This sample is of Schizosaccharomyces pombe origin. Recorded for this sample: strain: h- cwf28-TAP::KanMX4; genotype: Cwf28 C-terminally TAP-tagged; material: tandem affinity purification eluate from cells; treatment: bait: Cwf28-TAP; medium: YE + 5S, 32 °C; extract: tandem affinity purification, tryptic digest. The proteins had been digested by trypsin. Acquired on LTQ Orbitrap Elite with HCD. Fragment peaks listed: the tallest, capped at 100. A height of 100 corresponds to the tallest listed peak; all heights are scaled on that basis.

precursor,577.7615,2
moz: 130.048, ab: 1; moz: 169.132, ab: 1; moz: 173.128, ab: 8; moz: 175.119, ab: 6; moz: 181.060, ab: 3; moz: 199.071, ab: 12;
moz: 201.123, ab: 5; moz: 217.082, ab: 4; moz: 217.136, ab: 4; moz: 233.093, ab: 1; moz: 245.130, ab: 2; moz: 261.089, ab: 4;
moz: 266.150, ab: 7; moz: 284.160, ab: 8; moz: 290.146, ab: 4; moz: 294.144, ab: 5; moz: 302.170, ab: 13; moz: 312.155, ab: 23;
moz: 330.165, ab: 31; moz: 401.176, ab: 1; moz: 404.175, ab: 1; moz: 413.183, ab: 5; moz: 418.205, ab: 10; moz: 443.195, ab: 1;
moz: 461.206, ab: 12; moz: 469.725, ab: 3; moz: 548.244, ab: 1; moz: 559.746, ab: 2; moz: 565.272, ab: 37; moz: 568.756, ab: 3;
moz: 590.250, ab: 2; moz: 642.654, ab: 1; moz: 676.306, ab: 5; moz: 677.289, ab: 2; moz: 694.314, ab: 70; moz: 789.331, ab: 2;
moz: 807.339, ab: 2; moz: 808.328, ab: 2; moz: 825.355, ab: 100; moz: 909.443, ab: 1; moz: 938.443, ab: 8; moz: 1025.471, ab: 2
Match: [+42.0106]-SSLMEFQDR
Posterior probability: 99%
PTMs: acetylation on the N-terminus
Elemental formula: C48H75N13O18S
Calculated mass: 1153.5074 Da
Precursor error: +0.9 ppm
Backbone bonds with an ion: 8 of 8
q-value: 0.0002
Ions assigned: {"825.355": "y6", "694.314": "y5", "565.272": "y4", "330.165": "b3", "312.155": "b3-H2O", "302.170": "a3", "199.071": "b2-H2O", "461.206": "b4", "418.205": "y3", "173.128": "int SL-CO", "938.443": "y7", "175.119": "y1", "413.183": "y6++", "201.123": "int SL", "676.306": "y5-H2O", "217.136": "int LM-CO", "261.089": "int ME", "217.082": "b2", "290.146": "y2", "469.725": "y7++", "568.756": "precursor-H2O++", "1025.471": "y8", "808.328": "y6-NH3", "677.289": "y5-NH3", "245.130": "int LM", "590.250": "b5", "807.339": "y6-H2O", "401.176": "y3-NH3", "404.175": "y6-H2O++", "233.093": "int ME-CO", "443.195": "b4-H2O", "548.244": "y4-NH3", "130.048": "b1"}